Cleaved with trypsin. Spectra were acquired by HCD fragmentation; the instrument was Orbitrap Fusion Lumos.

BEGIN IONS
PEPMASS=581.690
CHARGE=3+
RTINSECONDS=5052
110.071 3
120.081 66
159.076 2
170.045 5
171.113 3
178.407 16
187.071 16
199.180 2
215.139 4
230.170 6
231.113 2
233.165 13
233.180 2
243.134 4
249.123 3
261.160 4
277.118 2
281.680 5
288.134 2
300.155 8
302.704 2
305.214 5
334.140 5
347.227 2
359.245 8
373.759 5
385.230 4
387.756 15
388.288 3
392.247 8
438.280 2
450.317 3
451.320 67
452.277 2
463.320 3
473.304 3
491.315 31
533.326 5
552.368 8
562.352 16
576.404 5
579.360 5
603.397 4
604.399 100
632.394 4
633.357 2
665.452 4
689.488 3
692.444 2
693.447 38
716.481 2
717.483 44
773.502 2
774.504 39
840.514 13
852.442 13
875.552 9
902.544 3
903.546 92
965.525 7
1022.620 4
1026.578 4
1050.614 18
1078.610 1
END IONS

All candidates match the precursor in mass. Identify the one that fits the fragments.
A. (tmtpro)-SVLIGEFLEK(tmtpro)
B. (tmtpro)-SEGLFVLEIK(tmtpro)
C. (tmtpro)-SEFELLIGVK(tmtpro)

A - (tmtpro)-SVLIGEFLEK(tmtpro). Compare the matched b and y ions: 12 for A, 5 for B and 2 for C.

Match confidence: confident
Labelled peaks: 120.081 imm. F; 159.076 int GE-CO; 171.113 int IG; 187.071 int GE; 215.139 int LE-CO; 233.165 int FL-CO; 243.134 int LE; 249.123 int EF-CO; 261.160 int FL; 277.118 int EF; 281.680 y2-H2O 2+; 300.155 int IGE; 305.214 tag ion; 334.140 int GEF; 347.227 y3 2+; 392.247 b1; 451.320 y1; 463.320 a2; 473.304 b2-H2O; 491.315 b2; 562.352 y2-H2O; 576.404 a3; 604.399 b3; 689.488 a4; 693.447 y3; 717.483 b4; 774.504 b5; 840.514 y4; 875.552 a6; 903.546 b6; 1022.620 a7; 1026.578 y6; 1050.614 b7